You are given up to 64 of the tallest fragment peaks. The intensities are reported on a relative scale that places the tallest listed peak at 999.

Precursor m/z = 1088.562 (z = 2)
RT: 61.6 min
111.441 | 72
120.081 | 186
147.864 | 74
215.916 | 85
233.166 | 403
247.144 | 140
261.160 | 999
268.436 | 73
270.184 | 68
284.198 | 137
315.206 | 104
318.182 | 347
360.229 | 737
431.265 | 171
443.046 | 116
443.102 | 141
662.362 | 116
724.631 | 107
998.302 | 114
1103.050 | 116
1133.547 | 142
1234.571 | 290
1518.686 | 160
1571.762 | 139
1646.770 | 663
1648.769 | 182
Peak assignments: 662.362 y5+, 1133.547 y9+, 1234.571 y10+ +T, 1646.770 y14+, 261.160 b2+ +LF, 360.229 b3+ +V, 431.265 b4+ +A, 233.166 a2+, 247.144 FV internal, 318.182 FVA internal, 120.081 imm F
Proposed sequence: LFVAVPSLDTPVC(cam)DMEVRK
Reliability: 0.90
Modified residues: carbamidomethylation on C13; Calculated mass: 2175.1068 Da; Intensity explained: 71%; Measured neutral mass: 2175.109 Da; Residues the ladder does not order: L1-F2, P6-D9, P11-D14, M15-K19

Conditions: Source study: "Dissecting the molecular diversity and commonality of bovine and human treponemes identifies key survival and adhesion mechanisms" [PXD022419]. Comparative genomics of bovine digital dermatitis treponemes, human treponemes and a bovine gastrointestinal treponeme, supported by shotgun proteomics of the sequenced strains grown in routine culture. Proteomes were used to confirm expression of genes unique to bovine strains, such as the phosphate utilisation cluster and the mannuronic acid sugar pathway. Sample conditions: material: cell pellet. Enzyme: trypsin. Measurements were performed with Q Exactive as the instrument.